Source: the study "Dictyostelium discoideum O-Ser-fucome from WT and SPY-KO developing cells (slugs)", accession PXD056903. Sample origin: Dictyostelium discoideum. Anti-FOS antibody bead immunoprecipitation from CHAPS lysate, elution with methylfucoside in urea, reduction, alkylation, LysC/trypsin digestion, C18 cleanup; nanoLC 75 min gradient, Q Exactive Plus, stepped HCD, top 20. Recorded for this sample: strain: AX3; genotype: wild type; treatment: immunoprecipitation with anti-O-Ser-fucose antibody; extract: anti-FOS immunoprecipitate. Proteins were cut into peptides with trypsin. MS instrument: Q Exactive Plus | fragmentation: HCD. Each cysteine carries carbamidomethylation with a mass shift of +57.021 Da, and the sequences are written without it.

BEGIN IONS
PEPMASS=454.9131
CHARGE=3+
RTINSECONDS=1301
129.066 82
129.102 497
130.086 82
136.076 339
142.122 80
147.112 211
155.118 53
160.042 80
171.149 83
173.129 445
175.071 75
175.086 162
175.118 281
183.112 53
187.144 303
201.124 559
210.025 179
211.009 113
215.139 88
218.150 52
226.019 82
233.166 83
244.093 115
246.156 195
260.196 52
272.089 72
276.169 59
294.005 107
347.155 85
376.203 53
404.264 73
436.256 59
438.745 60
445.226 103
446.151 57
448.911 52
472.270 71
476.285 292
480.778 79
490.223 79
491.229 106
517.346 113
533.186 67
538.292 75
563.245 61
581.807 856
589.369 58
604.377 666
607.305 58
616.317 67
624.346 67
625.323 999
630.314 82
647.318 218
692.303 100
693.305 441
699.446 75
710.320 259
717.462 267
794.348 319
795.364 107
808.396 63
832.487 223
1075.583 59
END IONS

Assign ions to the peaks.
147.112 (y1+); 404.264 (y3+); 517.346 (y4+); 604.377 (y5+); 717.462 (y6+); 832.487 (y7+); 480.778 (y8++); 1075.583 (y9+); 538.292 (y9++); 581.807 (y10++); 625.323 (y11++); 201.124 (b2+); 129.102 (y1-H2O+); 130.086 (y1-NH3+); 699.446 (y6-H2O+); 472.270 (y8-NH3++); 616.317 (y11-H2O++); 183.112 (b2-H2O+); 173.129 (a2+); 448.911 (precursor-H2O+++); 175.071 (int(SS)); 187.144 (int(LT-CO)); 215.139 (int(LT)); 244.093 (int(DQ)); 446.151 (int(SDQD))

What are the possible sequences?
LSSDQDISLTRK 99%

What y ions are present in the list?
y1, y3, y4, y5, y6, y7, y8, y9, y10 and y11.

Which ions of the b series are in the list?
b2.